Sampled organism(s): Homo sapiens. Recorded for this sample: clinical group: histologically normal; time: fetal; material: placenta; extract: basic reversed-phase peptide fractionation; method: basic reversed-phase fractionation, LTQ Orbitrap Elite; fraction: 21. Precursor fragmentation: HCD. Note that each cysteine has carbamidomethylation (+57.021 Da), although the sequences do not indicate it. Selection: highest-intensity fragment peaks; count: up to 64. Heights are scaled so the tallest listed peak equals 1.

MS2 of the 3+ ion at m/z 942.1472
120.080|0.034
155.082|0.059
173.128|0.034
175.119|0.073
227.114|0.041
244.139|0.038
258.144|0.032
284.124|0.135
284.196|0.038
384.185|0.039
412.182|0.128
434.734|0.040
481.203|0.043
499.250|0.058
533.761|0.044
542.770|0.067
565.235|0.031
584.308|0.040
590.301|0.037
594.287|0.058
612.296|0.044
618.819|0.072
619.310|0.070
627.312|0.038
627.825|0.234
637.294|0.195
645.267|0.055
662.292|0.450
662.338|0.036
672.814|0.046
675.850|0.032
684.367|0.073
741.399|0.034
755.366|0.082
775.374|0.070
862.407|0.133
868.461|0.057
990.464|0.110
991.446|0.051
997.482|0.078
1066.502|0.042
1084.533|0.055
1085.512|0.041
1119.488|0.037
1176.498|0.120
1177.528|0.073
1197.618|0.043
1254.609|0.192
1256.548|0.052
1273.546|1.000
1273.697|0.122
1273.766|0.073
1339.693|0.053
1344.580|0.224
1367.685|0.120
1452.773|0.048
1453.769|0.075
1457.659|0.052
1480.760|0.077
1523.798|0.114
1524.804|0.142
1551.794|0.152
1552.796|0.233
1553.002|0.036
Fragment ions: 175.119 (y1) | 565.235 (y4) | 662.292 (y5) | 775.374 (y6) | 862.407 (y7) | 990.464 (y8) | 637.294 (y11(2+)) | 672.814 (y12(2+)) | 244.139 (b2) | 627.312 (b6) | 755.366 (b7) | 868.461 (b8) | 434.734 (b8(2+)) | 499.250 (b9(2+)) | 1084.533 (b10) | 542.770 (b10(2+)) | 1197.618 (b11) | 627.825 (b12(2+)) | 684.367 (b13(2+)) | 645.267 (y5-17) | 1256.548 (y11-17) | 227.114 (b2-17) | 533.761 (b10-18(2+)) | 590.301 (b11-18(2+)) | 618.819 (b12-18(2+)) | 619.310 (b12-17(2+)) | 675.850 (b13-17(2+)) | 155.082 (int(PG)) | 258.144 (int(SLG)) | 284.124 (int(PGE)) | 284.196 (int(LGL)) | 384.185 (int(PTGQ)) | 412.182 (int(PGEQ)) | 612.296 (int(PGEQSL))
Shortlist: {"SRPTGQQLESLGLLAPGEQSLPCTER": 0.99}
Modified residues: only the fixed ones
Formula: C118H198N36O42S
Calculated mass: 2823.4185 Da
Cleavages seen: 17 of 25
From protein: Metastasis-suppressor KiSS-1 (KISS1, Q15726)
Protein positions: 31-56
Organism: Homo sapiens
Order taken from the database: S1-R2, P3-Q6, P16-E18, C23-E25